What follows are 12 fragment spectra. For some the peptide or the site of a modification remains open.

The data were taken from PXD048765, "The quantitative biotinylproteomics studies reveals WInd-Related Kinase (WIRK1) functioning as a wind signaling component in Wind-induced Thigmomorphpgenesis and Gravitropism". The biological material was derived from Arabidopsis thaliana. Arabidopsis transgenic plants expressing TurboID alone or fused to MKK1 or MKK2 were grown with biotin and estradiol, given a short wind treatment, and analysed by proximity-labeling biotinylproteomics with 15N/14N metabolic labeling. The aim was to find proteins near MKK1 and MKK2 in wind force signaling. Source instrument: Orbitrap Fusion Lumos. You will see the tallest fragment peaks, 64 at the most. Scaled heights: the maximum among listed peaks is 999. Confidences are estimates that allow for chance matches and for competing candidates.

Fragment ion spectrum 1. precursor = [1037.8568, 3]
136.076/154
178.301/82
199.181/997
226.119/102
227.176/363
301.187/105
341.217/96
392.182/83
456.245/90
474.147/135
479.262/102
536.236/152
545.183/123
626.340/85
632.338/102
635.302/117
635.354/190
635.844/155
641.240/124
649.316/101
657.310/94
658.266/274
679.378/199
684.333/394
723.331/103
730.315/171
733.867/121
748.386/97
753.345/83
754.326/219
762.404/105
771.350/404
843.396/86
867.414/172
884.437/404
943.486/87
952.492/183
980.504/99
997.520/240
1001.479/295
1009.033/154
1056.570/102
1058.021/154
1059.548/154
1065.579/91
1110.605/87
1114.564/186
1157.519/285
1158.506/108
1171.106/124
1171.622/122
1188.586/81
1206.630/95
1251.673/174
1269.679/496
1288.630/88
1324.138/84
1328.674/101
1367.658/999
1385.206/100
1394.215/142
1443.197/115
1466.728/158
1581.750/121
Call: LINDDEALLIGSYLDVPIGQEISSS(ph)GGKK
Probability: 45%
Could also be: LINDDEALLIGSYLDVPIGQEISS(ph)SGGKK [30%]; LINDDEALLIGSYLDVPIGQEIS(ph)SSGGKK [25%]
Positional isomers that this scan does not fully resolve.
Ion assignments for the leading candidate: Y immonium at 136.076, a2+ at 199.181, b2+ at 227.176, b3+ at 341.217, int(YLD) at 392.182, b4+ at 456.245, int(NDDE) at 474.147, y7-H3PO4+ at 632.338, y13++ at 684.333, y7+ at 730.315, y14++ at 733.867, b7-H2O+ at 753.345, b7-NH3+ at 754.326, b7+ at 771.350, y8+ at 843.396, b8-NH3+ at 867.414, b8+ at 884.437, y19-H3PO4++ at 952.492, b9+ at 997.520, y19++ at 1001.479, y20-H3PO4++ at 1009.033, y20++ at 1058.021, y11-H3PO4+ at 1059.548, y21-H3PO4++ at 1065.579, b10+ at 1110.605, y21++ at 1114.564, y11+ at 1157.519, y11+ isotope at 1158.506, y22++ at 1171.106, y22++ isotope at 1171.622, y23++ at 1206.630, y13-H3PO4+ at 1269.679, y13+ at 1367.658, y27-H3PO4++ at 1394.215, y27++ at 1443.197, y14+ at 1466.728, y15+ at 1581.750

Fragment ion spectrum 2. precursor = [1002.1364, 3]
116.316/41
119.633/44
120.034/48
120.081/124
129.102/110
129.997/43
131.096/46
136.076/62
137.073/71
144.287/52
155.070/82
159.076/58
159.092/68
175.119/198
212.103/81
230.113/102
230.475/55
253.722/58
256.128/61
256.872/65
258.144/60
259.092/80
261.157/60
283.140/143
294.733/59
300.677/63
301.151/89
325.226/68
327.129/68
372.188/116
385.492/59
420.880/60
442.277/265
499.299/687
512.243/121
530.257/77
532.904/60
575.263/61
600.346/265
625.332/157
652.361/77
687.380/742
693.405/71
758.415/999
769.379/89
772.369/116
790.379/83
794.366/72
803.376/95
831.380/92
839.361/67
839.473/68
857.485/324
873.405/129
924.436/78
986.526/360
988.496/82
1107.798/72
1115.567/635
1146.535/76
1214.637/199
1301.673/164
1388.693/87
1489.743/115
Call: AASAAGTIM(ox)TLSS(ph)WATSSVEEVASTGPGIR
Probability: 40%
Could also be: AASAAGTIM(ox)TLS(ph)SWATSSVEEVASTGPGIR [40%]; AASAAGTIM(ox)T(ph)LSSWATSSVEEVASTGPGIR [15%]
Positional isomers that this scan does not fully resolve.
Ion assignments for the leading candidate: int(AS) at 159.076, W immonium at 159.092, y1+ at 175.119, b3-H2O+ at 212.103, b3+ at 230.113, int(TGP) at 256.128, int(VAS) at 258.144, int(EE) at 259.092, b4-H2O+ at 283.140, y6++ at 300.677, b4+ at 301.151, b5+ at 372.188, y4+ at 442.277, y5+ at 499.299, b7-H2O+ at 512.243, b7+ at 530.257, y6+ at 600.346, b8-H2O+ at 625.332, y7+ at 687.380, y8+ at 758.415, b9-H2O+ at 772.369, b9+ at 790.379, y9-H2O+ at 839.473, y9+ at 857.485, y10+ at 986.526, y11+ at 1115.567, y12+ at 1214.637, y13+ at 1301.673, y14+ at 1388.693, y15+ at 1489.743

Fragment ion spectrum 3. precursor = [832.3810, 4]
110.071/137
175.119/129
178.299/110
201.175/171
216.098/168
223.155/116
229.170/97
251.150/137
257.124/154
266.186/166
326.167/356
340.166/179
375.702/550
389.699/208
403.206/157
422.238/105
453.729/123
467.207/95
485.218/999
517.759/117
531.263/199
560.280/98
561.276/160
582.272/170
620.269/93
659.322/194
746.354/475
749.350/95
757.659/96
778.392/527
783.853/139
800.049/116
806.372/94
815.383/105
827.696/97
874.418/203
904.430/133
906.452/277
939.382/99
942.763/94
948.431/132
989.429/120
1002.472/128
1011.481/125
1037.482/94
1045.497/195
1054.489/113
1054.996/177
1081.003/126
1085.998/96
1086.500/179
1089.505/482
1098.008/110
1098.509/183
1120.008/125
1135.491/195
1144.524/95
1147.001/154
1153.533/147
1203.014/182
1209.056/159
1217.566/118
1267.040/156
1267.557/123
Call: HISM(ox)PPVQQSSS(ph)QQQDHLLSQQSQQNNR
Probability: 60%
Could also be: HISM(ox)PPVQQSS(ph)SQQQDHLLSQQSQQNNR [30%]
Positional isomers that this scan does not fully resolve.
Ion assignments for the leading candidate: H immonium at 110.071, y1+ at 175.119, int(QS) at 216.098, a2+ at 223.155, b2+ at 251.150, int(QQ) at 257.124, b6++ at 340.166, b7++ at 389.699, y3+ at 403.206, int(PPVQ) at 422.238, b8++ at 453.729, b4-H2O+ at 467.207, b4+ at 485.218, b9++ at 517.759, y4+ at 531.263, b10++ at 561.276, b5+ at 582.272, y5+ at 659.322, y6+ at 746.354, b7+ at 778.392, y7+ at 874.418, b8+ at 906.452, y8+ at 1002.472, y9+ at 1089.505, y19-H3PO4++ at 1098.008, y19-H3PO4++ isotope at 1098.509, y19++ at 1147.001

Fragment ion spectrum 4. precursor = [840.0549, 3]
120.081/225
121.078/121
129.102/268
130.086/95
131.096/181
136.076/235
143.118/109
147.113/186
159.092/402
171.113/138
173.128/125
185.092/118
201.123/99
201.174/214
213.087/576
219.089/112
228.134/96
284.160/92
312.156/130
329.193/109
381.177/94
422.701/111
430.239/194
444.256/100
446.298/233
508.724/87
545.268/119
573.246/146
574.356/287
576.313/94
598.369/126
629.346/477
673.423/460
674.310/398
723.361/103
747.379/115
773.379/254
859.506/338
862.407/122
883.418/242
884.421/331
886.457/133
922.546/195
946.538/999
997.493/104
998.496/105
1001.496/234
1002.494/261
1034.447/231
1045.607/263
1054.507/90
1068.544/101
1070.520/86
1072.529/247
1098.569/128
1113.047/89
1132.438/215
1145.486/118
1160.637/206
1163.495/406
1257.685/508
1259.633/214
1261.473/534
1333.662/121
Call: LRSSS(ph)SFDGDEPDVSWVQSLVK
Probability: 50%
Could also be: LRSSSS(ph)FDGDEPDVSWVQSLVK [40%]; LRSS(ph)SSFDGDEPDVSWVQSLVK [5%]; LRS(ph)SSSFDGDEPDVSWVQSLVK [5%]
Positional isomers that this scan does not fully resolve.
Ion assignments for the leading candidate: F immonium at 120.081, y1-H2O+ at 129.102, y1-NH3+ at 130.086, y1+ at 147.113, W immonium at 159.092, int(SL-CO) at 173.128, int(PD-CO) at 185.092, int(SL) at 201.123, int(PD) at 213.087, int(VQ) at 228.134, int(PDV) at 312.156, b4+ at 444.256, y4+ at 446.298, y5+ at 574.356, y11++ at 629.346, y6+ at 673.423, b7-H3PO4+ at 747.379, y7+ at 859.506, b8-H3PO4+ at 862.407, y8+ at 946.538, b10-H3PO4+ at 1034.447, y9+ at 1045.607, b10+ at 1132.438, y10+ at 1160.637, b11-H3PO4+ at 1163.495, y11+ at 1257.685, b11+ at 1261.473

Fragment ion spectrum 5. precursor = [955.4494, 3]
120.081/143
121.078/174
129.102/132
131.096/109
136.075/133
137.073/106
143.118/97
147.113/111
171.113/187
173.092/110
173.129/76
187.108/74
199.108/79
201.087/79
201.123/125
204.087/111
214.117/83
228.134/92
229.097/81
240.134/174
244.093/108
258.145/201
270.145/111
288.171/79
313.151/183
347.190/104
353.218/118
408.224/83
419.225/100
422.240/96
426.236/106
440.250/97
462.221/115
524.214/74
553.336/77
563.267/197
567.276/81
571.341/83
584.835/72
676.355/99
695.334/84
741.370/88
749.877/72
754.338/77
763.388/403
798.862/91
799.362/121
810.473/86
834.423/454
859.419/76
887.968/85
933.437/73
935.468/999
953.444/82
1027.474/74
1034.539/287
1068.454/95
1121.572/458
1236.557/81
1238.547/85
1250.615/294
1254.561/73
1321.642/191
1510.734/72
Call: ATS(ph)ALSEAKESVTSTAESVTASLTDAEK
Probability: 90%
Could also be: AT(ph)SALSEAKESVTSTAESVTASLTDAEK [5%]
Positional isomers that this scan does not fully resolve.
PTMs: phosphorylation on S3 | Calculated monoisotopic mass: 2863.3223 Da | Backbone bonds with an ion: 16 of 27
Ion assignments for the leading candidate: y1-H2O+ at 129.102, y1+ at 147.113, b2+ at 173.092, int(LS-CO) at 173.129, int(SV) at 187.108, int(EA) at 201.087, int(LS) at 201.123, y2-H2O+ at 258.145, b4-H3PO4+ at 313.151, y3+ at 347.190, b5-H3PO4+ at 426.236, y4+ at 462.221, b5+ at 524.214, y5+ at 563.267, y6+ at 676.355, y7+ at 763.388, b16-H2O++ at 798.862, b16-NH3++ at 799.362, y8+ at 834.423, y9+ at 935.468, y10+ at 1034.539, b10+ at 1068.454, y11+ at 1121.572, b12-H2O+ at 1236.557, y12+ at 1250.615, b12+ at 1254.561, y13+ at 1321.642

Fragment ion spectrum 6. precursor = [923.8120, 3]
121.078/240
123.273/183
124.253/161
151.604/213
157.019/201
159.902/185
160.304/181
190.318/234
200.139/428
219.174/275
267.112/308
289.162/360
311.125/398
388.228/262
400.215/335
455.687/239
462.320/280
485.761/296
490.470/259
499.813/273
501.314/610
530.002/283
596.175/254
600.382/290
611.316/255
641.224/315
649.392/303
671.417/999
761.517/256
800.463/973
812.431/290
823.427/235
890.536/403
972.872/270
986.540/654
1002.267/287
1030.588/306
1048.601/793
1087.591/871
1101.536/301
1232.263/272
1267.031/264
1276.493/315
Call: none found

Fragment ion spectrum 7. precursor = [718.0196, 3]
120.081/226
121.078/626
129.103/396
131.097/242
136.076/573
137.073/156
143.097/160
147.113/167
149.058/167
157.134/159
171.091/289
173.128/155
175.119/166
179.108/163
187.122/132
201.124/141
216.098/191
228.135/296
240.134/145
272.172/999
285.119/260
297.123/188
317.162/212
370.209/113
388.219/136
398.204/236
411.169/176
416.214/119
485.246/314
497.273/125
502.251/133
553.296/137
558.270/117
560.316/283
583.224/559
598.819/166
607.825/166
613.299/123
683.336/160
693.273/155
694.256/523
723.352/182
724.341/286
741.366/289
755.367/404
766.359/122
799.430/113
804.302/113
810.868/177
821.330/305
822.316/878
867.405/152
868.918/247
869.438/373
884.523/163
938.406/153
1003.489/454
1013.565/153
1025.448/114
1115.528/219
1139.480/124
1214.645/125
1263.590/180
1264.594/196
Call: GGTSLVQKLENSVQQGSS(ph)PR
Probability: 90%
Could also be: GGTSLVQKLENSVQQGS(ph)SPR [10%]
Positional isomers that this scan does not fully resolve.
PTMs: phosphorylation on S18 | Calculated monoisotopic mass: 2151.0321 Da | Backbone bonds with an ion: 10 of 19
Ion assignments for the leading candidate: int(SL-CO) at 173.128, y1+ at 175.119, int(SL) at 201.124, b3+ at 216.098, int(VQ) at 228.135, y2+ at 272.172, b4-H2O+ at 285.119, a5+ at 388.219, b5-H2O+ at 398.204, y7-H2O++ at 411.169, b5+ at 416.214, y5-H3PO4+ at 485.246, b6-H2O+ at 497.273, y5+ at 583.224, b12-H2O++ at 598.819, b12++ at 607.825, y6-H3PO4+ at 613.299, y6-H2O+ at 693.273, y6-NH3+ at 694.256, y7-H3PO4+ at 741.366, y13++ at 755.367, y14-NH3++ at 810.868, y7-H2O+ at 821.330, y7-NH3+ at 822.316, y15++ at 868.918, b9+ at 884.523, y8+ at 938.406, b10+ at 1013.565, y9+ at 1025.448, y10+ at 1139.480, b12+ at 1214.645

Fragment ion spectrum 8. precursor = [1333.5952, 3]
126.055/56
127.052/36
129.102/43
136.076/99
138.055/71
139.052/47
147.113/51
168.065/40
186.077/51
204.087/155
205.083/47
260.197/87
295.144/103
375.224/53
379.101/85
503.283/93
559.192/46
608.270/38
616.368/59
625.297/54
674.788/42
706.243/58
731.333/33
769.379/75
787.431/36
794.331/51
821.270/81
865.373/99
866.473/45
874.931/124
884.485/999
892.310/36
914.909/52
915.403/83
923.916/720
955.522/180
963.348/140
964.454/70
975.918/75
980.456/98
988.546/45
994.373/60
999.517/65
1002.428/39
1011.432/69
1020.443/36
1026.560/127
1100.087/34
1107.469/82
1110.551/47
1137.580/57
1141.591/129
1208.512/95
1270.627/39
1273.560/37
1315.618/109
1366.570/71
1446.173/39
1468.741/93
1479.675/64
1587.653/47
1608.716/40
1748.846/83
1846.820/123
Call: KDNADM(ox)TSDLTGTIESADSAIPNS(ph)PTEDAAPGNIQDLK
Probability: 98%
PTMs: oxidation on M6 and phosphorylation on S24 | Calculated monoisotopic mass: 3997.7624 Da | Backbone bonds with an ion: 20 of 37
Ion assignments: y1-H2O+ at 129.102, y1+ at 147.113, y2+ at 260.197, y3+ at 375.224, int(PNS(ph)) at 379.101, y4+ at 503.283, y5+ at 616.368, int(PGNIQD) at 625.297, b13-H2O++ at 674.788, int(PNS(ph)PTE) at 706.243, b14-H2O++ at 731.333, y15-H3PO4++ at 769.379, y7+ at 787.431, y8-H2O+ at 866.473, y17-H3PO4++ at 874.931, y8+ at 884.485, y17-H2O++ at 914.909, y17-NH3++ at 915.403, y17++ at 923.916, y9+ at 955.522, b19-H2O++ at 975.918, y18++ at 980.456, b9+ at 994.373, b20-H2O++ at 1011.432, b20++ at 1020.443, y10+ at 1026.560, b10+ at 1107.469, y11+ at 1141.591, b11+ at 1208.512, y12+ at 1270.627, b13+ at 1366.570, y14+ at 1468.741, b14+ at 1479.675, b15+ at 1608.716, y17-H3PO4+ at 1748.846, y17+ at 1846.820

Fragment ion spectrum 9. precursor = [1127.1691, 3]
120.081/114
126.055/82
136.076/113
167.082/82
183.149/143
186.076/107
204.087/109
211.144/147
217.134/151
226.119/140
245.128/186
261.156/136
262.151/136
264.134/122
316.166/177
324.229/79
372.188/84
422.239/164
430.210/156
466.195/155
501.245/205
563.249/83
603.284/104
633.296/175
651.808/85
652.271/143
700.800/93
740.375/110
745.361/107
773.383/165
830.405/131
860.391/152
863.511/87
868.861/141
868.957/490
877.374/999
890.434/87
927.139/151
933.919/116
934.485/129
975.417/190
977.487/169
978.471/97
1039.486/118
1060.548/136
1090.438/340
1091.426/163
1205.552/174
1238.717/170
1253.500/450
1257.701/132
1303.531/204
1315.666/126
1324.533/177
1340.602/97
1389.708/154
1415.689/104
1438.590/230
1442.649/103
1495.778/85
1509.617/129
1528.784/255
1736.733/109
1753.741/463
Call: S(ph)DSPPPPLGFNNPLLPFANAYDDDNNQQNK
Probability: 50%
Could also be: SDS(ph)PPPPLGFNNPLLPFANAYDDDNNQQNK [50%]
Positional isomers that this scan does not fully resolve.
Ion assignments for the leading candidate: F immonium at 120.081, Y immonium at 136.076, int(PL-CO) at 183.149, int(PL) at 211.144, int(PF-CO) at 217.134, int(PF) at 245.128, y2+ at 261.156, y5++ at 316.166, int(PLL) at 324.229, y3-NH3+ at 372.188, int(PFAN) at 430.210, b5-H3PO4+ at 466.195, int(PFANA) at 501.245, b6-H3PO4+ at 563.249, y6+ at 745.361, b8-H3PO4+ at 773.383, b9-H3PO4+ at 830.405, y7+ at 860.391, y15-NH3++ at 868.861, y15++ at 877.374, y16++ at 933.919, y8+ at 975.417, b10-H3PO4+ at 977.487, y9+ at 1090.438, y9+ isotope at 1091.426, b12-H3PO4+ at 1205.552, y10+ at 1253.500, b12+ at 1303.531, y11+ at 1324.533, b14-H3PO4+ at 1415.689, y12+ at 1438.590, y13+ at 1509.617, b15-H3PO4+ at 1528.784, y15-NH3+ at 1736.733, y15+ at 1753.741

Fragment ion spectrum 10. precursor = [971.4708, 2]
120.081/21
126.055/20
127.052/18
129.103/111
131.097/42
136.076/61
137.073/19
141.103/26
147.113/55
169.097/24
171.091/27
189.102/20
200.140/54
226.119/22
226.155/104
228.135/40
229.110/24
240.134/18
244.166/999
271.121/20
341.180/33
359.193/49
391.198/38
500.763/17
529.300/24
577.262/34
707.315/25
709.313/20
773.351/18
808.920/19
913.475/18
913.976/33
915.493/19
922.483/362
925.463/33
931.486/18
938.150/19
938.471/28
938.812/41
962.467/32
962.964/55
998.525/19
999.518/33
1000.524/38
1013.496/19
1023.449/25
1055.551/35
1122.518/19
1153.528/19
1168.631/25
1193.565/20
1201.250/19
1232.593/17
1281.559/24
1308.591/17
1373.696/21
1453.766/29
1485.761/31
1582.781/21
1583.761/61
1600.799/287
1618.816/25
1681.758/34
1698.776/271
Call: NLYGEVIGT(ph)RTEAVDPK
Probability: 85%
Could also be: NLYGEVIGTRT(ph)EAVDPK [15%]
Positional isomers that this scan does not fully resolve.
PTMs: phosphorylation on T9 | Calculated monoisotopic mass: 1940.9245 Da | Backbone bonds with an ion: 9 of 16
Ion assignments for the leading candidate: y1-H2O+ at 129.103, Y immonium at 136.076, y1+ at 147.113, a2+ at 200.140, y2-H2O+ at 226.155, b2+ at 228.135, y2+ at 244.166, y3-H2O+ at 341.180, y3+ at 359.193, b3+ at 391.198, y5+ at 529.300, b5+ at 577.262, y15-H3PO4++ at 808.920, y8+ at 915.493, parent-H3PO4++ at 922.483, parent-H2O++ at 962.467, parent-NH3++ at 962.964, y9-H3PO4+ at 998.525, y10-H3PO4+ at 1055.551, y10+ at 1153.528, y11-H3PO4+ at 1168.631, y14-H3PO4+ at 1453.766, b14-H3PO4+ at 1485.761, b14+ at 1583.761, b15-H3PO4+ at 1600.799, b15-NH3+ at 1681.758, b15+ at 1698.776

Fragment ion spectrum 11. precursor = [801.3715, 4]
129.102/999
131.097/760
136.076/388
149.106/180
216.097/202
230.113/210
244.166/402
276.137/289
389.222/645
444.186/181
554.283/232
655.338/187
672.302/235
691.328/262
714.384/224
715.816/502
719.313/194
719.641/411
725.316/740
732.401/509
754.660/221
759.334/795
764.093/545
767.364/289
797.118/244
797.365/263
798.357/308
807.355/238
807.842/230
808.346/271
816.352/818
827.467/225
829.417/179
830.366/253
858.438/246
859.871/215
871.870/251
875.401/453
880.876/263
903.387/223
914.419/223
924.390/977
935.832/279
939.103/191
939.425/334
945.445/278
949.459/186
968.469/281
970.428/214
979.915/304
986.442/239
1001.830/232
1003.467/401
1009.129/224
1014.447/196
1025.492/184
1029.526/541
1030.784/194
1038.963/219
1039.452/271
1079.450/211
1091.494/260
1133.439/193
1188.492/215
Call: M(ox)KLPLDIDSPTQSENSSSSQQT(ph)PKSASSR
Probability: 50%
Could also be: M(ox)KLPLDIDSPTQSENSSSS(ph)QQTPKSASSR [20%]; M(ox)KLPLDIDSPTQSENSSS(ph)SQQTPKSASSR [20%]
Positional isomers that this scan does not fully resolve.
Ion assignments for the leading candidate: int(QS) at 216.097, int(TQ) at 230.113, b2+ at 276.137, b3+ at 389.222, int(PLDID) at 554.283, y12++ at 672.302, b6+ at 714.384, y13++ at 715.816, y20+++ at 725.316, y7+ at 732.401, y14++ at 759.334, y15-H3PO4++ at 767.364, parent-NH3++++ at 797.118, parent-NH3++++ isotope at 797.365, y15-H2O++ at 807.355, y15-NH3++ at 807.842, y15-NH3++ isotope at 808.346, y15++ at 816.352, b7+ at 827.467, y23+++ at 830.366, y16-H2O++ at 871.870, y17-H3PO4++ at 875.401, y16++ at 880.876, y17++ at 924.390, y18-H3PO4++ at 939.425, y18-NH3++ at 979.915, b9+ at 1029.526, y22++ at 1188.492

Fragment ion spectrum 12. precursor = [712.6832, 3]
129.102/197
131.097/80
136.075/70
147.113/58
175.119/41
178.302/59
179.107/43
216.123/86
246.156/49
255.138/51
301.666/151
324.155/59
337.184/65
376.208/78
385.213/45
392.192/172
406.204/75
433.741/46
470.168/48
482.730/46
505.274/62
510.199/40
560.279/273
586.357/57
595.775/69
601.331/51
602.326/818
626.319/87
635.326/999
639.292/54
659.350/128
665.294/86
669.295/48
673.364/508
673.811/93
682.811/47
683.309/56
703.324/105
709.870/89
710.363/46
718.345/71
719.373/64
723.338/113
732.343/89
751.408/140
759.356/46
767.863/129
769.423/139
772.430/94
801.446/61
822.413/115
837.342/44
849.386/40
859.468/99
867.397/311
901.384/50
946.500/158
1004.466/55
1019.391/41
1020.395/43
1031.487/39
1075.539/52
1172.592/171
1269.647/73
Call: KTSKSS(ph)PAPPESSVAPVSSGR
Probability: 55%
Could also be: KTSKS(ph)SPAPPESSVAPVSSGR [15%]; KTS(ph)KSSPAPPESSVAPVSSGR [15%]; KT(ph)SKSSPAPPESSVAPVSSGR [10%]
Positional isomers that this scan does not fully resolve.
Ion assignments for the leading candidate: y1+ at 175.119, y6++ at 301.666, int(PPE) at 324.155, y7++ at 337.184, b8-H3PO4++ at 385.213, y4+ at 406.204, b9-H3PO4++ at 433.741, int(SKSS(ph)) at 470.168, b9++ at 482.730, y5+ at 505.274, b11++ at 595.775, b6-H3PO4+ at 601.331, y6+ at 602.326, y13-H2O++ at 626.319, y13++ at 635.326, b12++ at 639.292, y7+ at 673.364, b13-H2O++ at 673.811, b13++ at 682.811, b13++ isotope at 683.309, y15-H2O++ at 710.363, y15++ at 719.373, b14-H2O++ at 723.338, b14++ at 732.343, b15-NH3++ at 759.356, b15++ at 767.863, b8-H3PO4+ at 769.423, y8+ at 772.430, b8-H2O+ at 849.386, y9+ at 859.468, b8+ at 867.397, y10+ at 946.500, y20++ at 1004.466, y11+ at 1075.539, y12+ at 1172.592, y13+ at 1269.647